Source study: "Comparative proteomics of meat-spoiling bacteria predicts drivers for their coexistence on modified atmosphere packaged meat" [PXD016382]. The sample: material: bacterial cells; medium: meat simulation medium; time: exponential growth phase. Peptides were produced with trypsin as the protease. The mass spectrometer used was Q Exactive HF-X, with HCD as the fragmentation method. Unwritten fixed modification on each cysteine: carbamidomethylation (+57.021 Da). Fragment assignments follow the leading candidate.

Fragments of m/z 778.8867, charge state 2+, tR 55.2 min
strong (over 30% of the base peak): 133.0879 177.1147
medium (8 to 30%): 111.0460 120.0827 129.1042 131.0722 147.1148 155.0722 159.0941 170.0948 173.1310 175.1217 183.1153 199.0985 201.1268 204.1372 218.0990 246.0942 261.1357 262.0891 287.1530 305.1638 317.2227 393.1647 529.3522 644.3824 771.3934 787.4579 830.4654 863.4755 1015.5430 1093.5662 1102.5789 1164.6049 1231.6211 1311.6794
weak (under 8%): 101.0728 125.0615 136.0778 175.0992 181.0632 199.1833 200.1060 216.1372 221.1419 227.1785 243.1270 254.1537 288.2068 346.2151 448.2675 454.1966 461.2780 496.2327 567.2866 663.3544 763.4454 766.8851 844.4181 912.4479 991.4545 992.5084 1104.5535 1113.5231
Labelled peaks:
| m/z | ion |
|---|---|
| 147.1148 | y_1 +K |
| 461.2780 | y_4 +NSI |
| 663.3544 | y_5 +W(+15.99) |
| 863.4755 | y_7 +SI |
| 1093.5662 | y_9 +TE |
| 1164.6049 | y_10 +A |
| 1311.6794 | y_11 +F |
| 246.0942 | b_2 +NM |
| 393.1647 | b_3 +F |
| 129.1042 | y_1-H2O |
| 218.0990 | a_2 |
| 120.0827 | F immonium |
| 159.0941 | W immonium |
Call: NMFATESIW(+15.99)NSIK 90%
Modified residues: oxidation on W9; Chemical formula: C69H105N17O22S; Calculated monoisotopic mass: 1555.7341 Da; Precursor error: +15.9 ppm; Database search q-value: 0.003; Order taken from the database: N1-M2, T5-E6, S7-I8, N10-I12